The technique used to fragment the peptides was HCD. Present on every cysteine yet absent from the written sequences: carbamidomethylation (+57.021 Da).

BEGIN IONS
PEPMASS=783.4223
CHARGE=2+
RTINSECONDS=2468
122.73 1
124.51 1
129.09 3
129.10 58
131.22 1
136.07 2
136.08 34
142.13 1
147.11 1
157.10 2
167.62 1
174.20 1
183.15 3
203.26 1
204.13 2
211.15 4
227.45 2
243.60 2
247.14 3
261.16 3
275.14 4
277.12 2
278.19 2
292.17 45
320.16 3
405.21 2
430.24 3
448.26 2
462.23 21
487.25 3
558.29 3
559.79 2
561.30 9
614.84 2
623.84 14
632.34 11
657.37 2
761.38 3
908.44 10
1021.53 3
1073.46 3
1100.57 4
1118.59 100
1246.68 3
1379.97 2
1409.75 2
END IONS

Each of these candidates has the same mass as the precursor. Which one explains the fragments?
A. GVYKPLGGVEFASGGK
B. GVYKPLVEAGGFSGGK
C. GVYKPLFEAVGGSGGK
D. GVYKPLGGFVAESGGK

GVYKPLFEAVGGSGGK, candidate C. Ion matches (b and y): 13 for A, 13 for B, 18 for C and 13 for D.

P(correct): 0.99
Fragment matches:
129.10,a2
136.08,Y immonium
147.11,y1
157.10,b2
183.15,int. PL-28
204.13,y2
211.15,int. PL
261.16,y3
277.12,int. FE
292.17,a3
320.16,b3
405.21,y5
430.24,b4-18
448.26,b4
462.23,y6
487.25,int. PLFE
558.29,int. PLFEA
559.79,y12^2
561.30,y7
614.84,y13-18^2
623.84,y13^2
632.34,y8
657.37,int. PLFEAV
761.38,y9
908.44,y10
1021.53,y11
1100.57,y12-18
1118.59,y12
1246.68,y13
1409.75,y14